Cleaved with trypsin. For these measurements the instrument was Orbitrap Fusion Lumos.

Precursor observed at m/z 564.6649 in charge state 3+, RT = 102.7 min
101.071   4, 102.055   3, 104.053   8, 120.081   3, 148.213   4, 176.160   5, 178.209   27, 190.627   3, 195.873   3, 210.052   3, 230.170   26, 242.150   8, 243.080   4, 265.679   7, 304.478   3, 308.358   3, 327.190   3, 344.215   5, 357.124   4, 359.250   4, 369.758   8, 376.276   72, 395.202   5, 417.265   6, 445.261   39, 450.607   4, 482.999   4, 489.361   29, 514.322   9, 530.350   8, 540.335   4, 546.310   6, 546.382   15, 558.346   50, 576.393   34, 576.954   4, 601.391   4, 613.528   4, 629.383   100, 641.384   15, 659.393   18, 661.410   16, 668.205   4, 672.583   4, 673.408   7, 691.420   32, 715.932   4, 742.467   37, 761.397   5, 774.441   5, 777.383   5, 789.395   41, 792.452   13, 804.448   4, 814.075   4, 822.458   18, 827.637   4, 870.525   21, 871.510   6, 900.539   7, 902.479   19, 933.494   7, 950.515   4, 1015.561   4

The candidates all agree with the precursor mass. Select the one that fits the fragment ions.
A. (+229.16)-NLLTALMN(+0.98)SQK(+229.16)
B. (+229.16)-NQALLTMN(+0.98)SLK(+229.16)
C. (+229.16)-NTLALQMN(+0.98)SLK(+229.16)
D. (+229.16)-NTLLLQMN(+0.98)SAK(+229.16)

The peptide is (+229.16)-NTLALQMN(+0.98)SLK(+229.16) (C). Totals of matched b and y ions: 4 for A, 7 for B, 12 for C and 4 for D.

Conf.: 99%
Labelled peaks:
101.071 imm(Q)
104.053 imm(M)
230.170 intact tag
242.150 int LQ
344.215 b1
359.250 y1-17
376.276 y1
417.265 a2
445.261 b2
489.361 y2
530.350 a3
540.335 b3-18
558.346 b3
576.393 y3
601.391 a4
629.383 b4
673.408 y4-18
691.420 y4
742.467 b5
804.448 y5-18
822.458 y5
870.525 b6
933.494 y6-17
950.515 y6